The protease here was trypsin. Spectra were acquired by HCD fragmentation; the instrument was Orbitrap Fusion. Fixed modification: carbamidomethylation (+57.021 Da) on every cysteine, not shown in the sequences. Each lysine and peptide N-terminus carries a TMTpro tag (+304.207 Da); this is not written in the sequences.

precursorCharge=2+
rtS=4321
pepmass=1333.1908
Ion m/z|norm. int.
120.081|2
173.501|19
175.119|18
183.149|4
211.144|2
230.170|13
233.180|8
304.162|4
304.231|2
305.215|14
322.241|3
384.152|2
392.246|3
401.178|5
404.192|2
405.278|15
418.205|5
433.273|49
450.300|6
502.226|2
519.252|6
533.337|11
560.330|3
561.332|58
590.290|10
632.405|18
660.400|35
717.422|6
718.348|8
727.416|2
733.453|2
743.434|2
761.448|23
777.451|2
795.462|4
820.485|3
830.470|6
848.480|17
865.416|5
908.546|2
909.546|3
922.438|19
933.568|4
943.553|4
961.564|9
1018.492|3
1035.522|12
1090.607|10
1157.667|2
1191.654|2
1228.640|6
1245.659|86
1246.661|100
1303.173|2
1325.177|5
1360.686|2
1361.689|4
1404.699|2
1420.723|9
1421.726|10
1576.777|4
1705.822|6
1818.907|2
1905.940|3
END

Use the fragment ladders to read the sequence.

The precursor ion (m/z 1333.1908, charge 2+) has a neutral mass of 2664.367 Da.

y fragments, read from the C-terminus, starting with one water and one proton (19.018):
y1 175.119: +156.101 = R
y2 304.162: +129.043 = E
y3 418.205: +114.043 = N
y4 519.252: +101.047 = T
y5 590.290: +71.038 = A
y6 718.348: +128.058 = Q
y7 865.416: +147.068 = F
y8 922.438: +57.022 = G
y9 1035.522: +113.084 = L/I
y11 1245.659: +210.137 = a gap that could be L/I + P
y12 1360.686: +115.027 = D
Going from the last y ion to the whole peptide (MH+): 1304.69 = unidentified residues

Beginning at a proton (1.007), read the b ions from the N-terminus:
b1 433.273: +432.266 = Q with the terminal +304.21
b2 561.332: +128.059 = Q
b3 660.400: +99.068 = V
b4 761.448: +101.048 = T
b5 848.480: +87.032 = S
b6 961.564: +113.084 = L/I
b7 1090.607: +129.043 = E
b8 1191.654: +101.047 = T
b10 1420.723: +229.069 = a gap that could be D + N

From b 1191.654, y 1360.686 and the neutral mass: 114.04 = N

What the steps support is QQVTSLETND<210.137>LGFQATNER; they leave the rest open. Each L may be isoleucine.

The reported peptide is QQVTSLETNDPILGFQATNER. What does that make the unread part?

210.137 = PI (calculated 210.137)
The peptide's calculated mass is 2664.368 Da.

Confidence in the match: 99%
Ions assigned: 120.081 [F immonium] | 175.119 [y1] | 183.149 [internal PI-CO] | 211.144 [internal PI] | 304.162 [y2] | 305.215 [whole tag] | 401.178 [y3-NH3] | 404.192 [internal GFQA] | 405.278 [a1] | 418.205 [y3] | 433.273 [b1] | 502.226 [y4-NH3] | 519.252 [y4] | 533.337 [a2] | 561.332 [b2] | 590.290 [y5] | 632.405 [a3] | 660.400 [b3] | 718.348 [y6] | 733.453 [a4] | 743.434 [b4-H2O] | 761.448 [b4] | 820.485 [a5] | 830.470 [b5-H2O] | 848.480 [b5] | 865.416 [y7] | 922.438 [y8] | 933.568 [a6] | 943.553 [b6-H2O] | 961.564 [b6] | 1018.492 [y9-NH3] | 1035.522 [y9] | 1090.607 [b7] | 1191.654 [b8] | 1228.640 [y11-NH3] | 1245.659 [y11] | 1246.661 [y11 isotope] | 1360.686 [y12] | 1361.689 [y12 isotope] | 1420.723 [b10] | 1421.726 [b10 isotope]